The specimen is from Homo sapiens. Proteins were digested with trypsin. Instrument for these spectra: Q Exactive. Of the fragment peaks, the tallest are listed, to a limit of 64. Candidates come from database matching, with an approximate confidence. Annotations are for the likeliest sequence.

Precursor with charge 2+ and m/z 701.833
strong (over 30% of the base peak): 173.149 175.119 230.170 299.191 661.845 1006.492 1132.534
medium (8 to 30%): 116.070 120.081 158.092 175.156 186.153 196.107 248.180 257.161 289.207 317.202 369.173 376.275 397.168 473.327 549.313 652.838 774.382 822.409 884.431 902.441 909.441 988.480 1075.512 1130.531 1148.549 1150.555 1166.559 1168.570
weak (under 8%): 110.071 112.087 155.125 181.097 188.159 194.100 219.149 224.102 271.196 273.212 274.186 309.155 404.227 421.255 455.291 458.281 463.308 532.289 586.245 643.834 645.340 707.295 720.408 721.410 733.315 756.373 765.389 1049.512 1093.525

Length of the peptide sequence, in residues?
The peptide is 10 residues long.

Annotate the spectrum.
y1 +R 175.12
y2 +V 274.19
y3 +F 421.26
y4 +Q 549.31
y6 +SE 765.39
y7 +G 822.41
y8 +S 909.44
y9 +P 1006.49
b1 +[+229.1629]-S[+79.9663] 397.17
y1-NH3 158.09
y2-NH3 257.16
y3-NH3 404.23
y4-NH3 532.29
y9-H2O 988.48
b5-H2O 707.30
b6-H3PO4 756.37
b7-H3PO4 884.43
a1 369.17
precursor-H3PO4^2+ 652.84
internal PSGSEQ 586.25
Imm-R-NH3 112.09
Imm-F 120.08
cleaved tag 230.17

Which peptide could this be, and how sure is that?
[+229.1629]-S[+79.9663]PSGSEQFVR
Confidence: very strong

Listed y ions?
y1, y2, y3, y4, y6, y7, y8 and y9.

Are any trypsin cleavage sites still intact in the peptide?
Zero missed sites.

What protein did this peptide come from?
Zinc finger protein 185 (ZNF185, O15231), residues 519 to 528.